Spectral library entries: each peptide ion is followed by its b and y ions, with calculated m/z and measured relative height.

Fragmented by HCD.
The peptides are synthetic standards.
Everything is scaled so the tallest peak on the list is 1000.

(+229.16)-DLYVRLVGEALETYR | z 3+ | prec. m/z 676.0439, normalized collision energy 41
- 175.119 1000 "y1"
- 338.182 150 "y2"
- 345.197 540 "b1"
- 438.761 340 "b5^2"
- 439.230 460 "y3"
- 458.281 570 "b2"
- 495.303 40 "b6^2"
- 544.837 60 "b7^2"
- 568.273 140 "y4"
- 573.348 90 "b8^2"
- 621.345 980 "b3"
- 637.869 680 "b9^2"
- 653.859 40 "y11^2"
- 673.388 650 "b10^2"
- 681.357 140 "y5"
- 703.394 50 "y12^2"
- 720.413 270 "b4"
- 729.930 390 "b11^2"
- 752.394 360 "y6"
- 784.925 80 "y13^2"
- 794.451 450 "b12^2"
- 841.467 430 "y14^2"
- 844.975 100 "b13^2"
- 881.436 90 "y7"
- 926.506 60 "b14^2"
- 938.458 580 "y8"
- 1037.526 280 "y9"
- 1150.610 170 "y10"
- 1274.731 30 "b9"
- 1345.768 30 "b10"
- 1405.780 20 "y12"

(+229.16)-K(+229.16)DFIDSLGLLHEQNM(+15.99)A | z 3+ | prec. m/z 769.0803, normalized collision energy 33
- 237.090 80 "y2"
- 294.218 30 "b1^2"
- 351.133 110 "y3"
- 351.731 590 "b2^2"
- 425.265 160 "b3^2"
- 479.192 50 "y4"
- 481.807 120 "b4^2"
- 539.321 700 "b5^2"
- 582.837 220 "b6^2"
- 587.428 20 "b1"
- 608.234 10 "y5"
- 639.379 170 "b7^2"
- 667.890 800 "b8^2"
- 724.432 1000 "b9^2"
- 745.293 110 "y6"
- 780.974 670 "b10^2"
- 849.503 150 "b11^2"
- 858.377 20 "y7"
- 914.024 120 "b12^2"
- 978.054 30 "b13^2"
- 1028.483 30 "y9"
- 1035.075 30 "b14^2"
- 1077.635 50 "b5"
- 1164.667 30 "b6"
- 1228.599 20 "y11"
- 1277.751 20 "b7"
- 1447.856 40 "b9"
- 1560.940 40 "b10"

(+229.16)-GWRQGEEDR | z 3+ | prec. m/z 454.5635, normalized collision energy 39
- 175.119 1000 "y1"
- 287.192 140 "b1"
- 290.146 410 "y2"
- 315.190 220 "b3^2"
- 379.219 30 "b4^2"
- 407.730 30 "b5^2"
- 419.188 200 "y3"
- 445.210 50 "y7^2"
- 472.251 300 "b6^2"
- 473.271 220 "b2"
- 536.772 220 "b7^2"
- 538.249 40 "y8^2"
- 548.231 80 "y4"
- 594.286 560 "b8^2"
- 605.253 370 "y5"
- 629.372 70 "b3"
- 733.311 160 "y6"

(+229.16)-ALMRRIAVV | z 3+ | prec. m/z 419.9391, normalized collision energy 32
- 118.086 1000 "y1"
- 217.155 286 "y2"
- 301.207 286 "b1"
- 351.220 143 "b4^2"
- 414.291 357 "b2"
- 422.763 71 "y7^2"
- 429.271 357 "b5^2"
- 479.305 143 "y8^2"
- 521.331 286 "b7^2"
- 545.332 71 "b3"
- 557.377 286 "y5"
- 570.865 71 "b8^2"

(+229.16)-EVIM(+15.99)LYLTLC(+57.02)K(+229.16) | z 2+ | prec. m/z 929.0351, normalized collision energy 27
- 359.213 720 "b1"
- 376.276 580 "y1"
- 458.281 1000 "b2"
- 536.306 650 "y2"
- 571.365 910 "b3"
- 649.390 400 "y3"
- 700.398 70 "y9^2"
- 718.401 470 "b4"
- 750.438 830 "y4"
- 831.485 440 "b5"
- 863.522 730 "y5"
- 994.548 320 "b6"
- 1026.586 770 "y6"
- 1107.632 320 "b7"
- 1139.670 290 "y7"
- 1208.680 150 "b8"
- 1286.705 240 "y8"
- 1399.789 160 "y9"
- 1498.857 120 "y10"

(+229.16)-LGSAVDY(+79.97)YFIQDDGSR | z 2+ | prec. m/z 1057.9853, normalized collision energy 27
- 175.119 130 "y1"
- 319.172 1000 "y3"
- 343.254 340 "b1"
- 400.276 130 "b2"
- 434.199 500 "y4"
- 487.308 160 "b3"
- 549.226 180 "y5"
- 558.345 220 "b4"
- 657.413 250 "b5"
- 677.285 220 "y6"
- 772.440 600 "b6"
- 790.369 100 "y7"
- 937.437 60 "y8"
- 1015.470 70 "b7"
- 1100.501 70 "y9"
- 1178.533 100 "b8"
- 1325.602 80 "b9"
- 1343.530 370 "y10"
- 1438.686 190 "b10"
- 1458.557 110 "y11"
- 1557.626 80 "y12"
- 1566.744 80 "b11"
- 1681.771 220 "b12"
- 1772.716 130 "y15"
- 1796.798 270 "b13"

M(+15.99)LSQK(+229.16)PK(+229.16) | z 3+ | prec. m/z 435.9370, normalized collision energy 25
- 237.168 60 "y2^2"
- 261.127 220 "b2"
- 348.159 50 "b3"
- 376.276 70 "y1"
- 415.797 200 "y3^2"
- 417.241 270 "b5^2"
- 473.328 720 "y2"
- 476.217 10 "b4"
- 479.826 270 "y4^2"
- 523.342 1000 "y5^2"
- 579.884 130 "y6^2"

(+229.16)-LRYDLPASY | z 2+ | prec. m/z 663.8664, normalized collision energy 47
- 182.081 250 "y1"
- 269.113 80 "y2"
- 343.254 150 "b1"
- 389.226 1000 "b4^2"
- 437.203 10 "y4"
- 445.768 30 "b5^2"
- 494.295 40 "b6^2"
- 499.355 80 "b2"
- 662.419 50 "b3"
- 777.446 380 "b4"
- 890.530 30 "b5"